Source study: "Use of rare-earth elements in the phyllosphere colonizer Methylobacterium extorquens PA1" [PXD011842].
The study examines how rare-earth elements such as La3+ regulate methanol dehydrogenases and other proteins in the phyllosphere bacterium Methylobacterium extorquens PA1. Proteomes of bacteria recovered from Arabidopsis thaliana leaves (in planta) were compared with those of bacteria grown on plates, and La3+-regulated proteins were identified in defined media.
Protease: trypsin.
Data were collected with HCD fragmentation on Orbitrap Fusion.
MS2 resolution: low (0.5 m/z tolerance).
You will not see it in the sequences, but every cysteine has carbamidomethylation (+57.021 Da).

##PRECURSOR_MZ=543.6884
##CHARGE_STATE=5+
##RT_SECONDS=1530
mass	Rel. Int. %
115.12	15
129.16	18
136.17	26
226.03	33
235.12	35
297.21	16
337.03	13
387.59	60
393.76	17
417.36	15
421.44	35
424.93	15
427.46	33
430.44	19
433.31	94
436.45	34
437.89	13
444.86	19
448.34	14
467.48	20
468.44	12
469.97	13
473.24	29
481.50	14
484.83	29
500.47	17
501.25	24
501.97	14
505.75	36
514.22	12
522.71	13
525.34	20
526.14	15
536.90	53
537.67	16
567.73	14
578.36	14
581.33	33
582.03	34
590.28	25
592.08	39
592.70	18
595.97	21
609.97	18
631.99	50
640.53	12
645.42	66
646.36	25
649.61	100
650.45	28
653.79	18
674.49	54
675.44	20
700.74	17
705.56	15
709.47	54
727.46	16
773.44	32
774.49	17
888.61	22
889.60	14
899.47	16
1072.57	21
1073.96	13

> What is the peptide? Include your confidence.
VYKGAAHPHEAQQPQALDVGSLNRK [99%]

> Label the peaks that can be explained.
129.16 y1-H2O; 136.17 immonium Y; 235.12 a2; 417.36 y3; 433.31 y12+++; 444.86 y8++; 448.34 b4; 481.50 b9++; 501.25 b5-H2O or y9++; 505.75 b14+++; 581.33 b11++; 590.28 b6; 609.97 b17+++; 645.42 b12++; 649.61 y12++; 674.49 y6; 675.44 y6 iso1; 709.47 b13++; 727.46 b7; 773.44 y7; 774.49 y7 iso1; 888.61 y8; 889.60 y8 iso1; 1072.57 y10

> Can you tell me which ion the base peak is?
You are looking at y12++ at m/z 649.61, which corresponds to the last 12 residues (PQALDVGSLNRK), charge 2+.

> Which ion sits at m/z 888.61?
m/z 888.61 represents y8, namely the last 8 residues (DVGSLNRK), charge 1+.

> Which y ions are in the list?
y3, y6, y7, y8, y10 and y12.

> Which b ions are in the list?
b4, b6, b7, b9, b11, b12, b13, b14 and b17.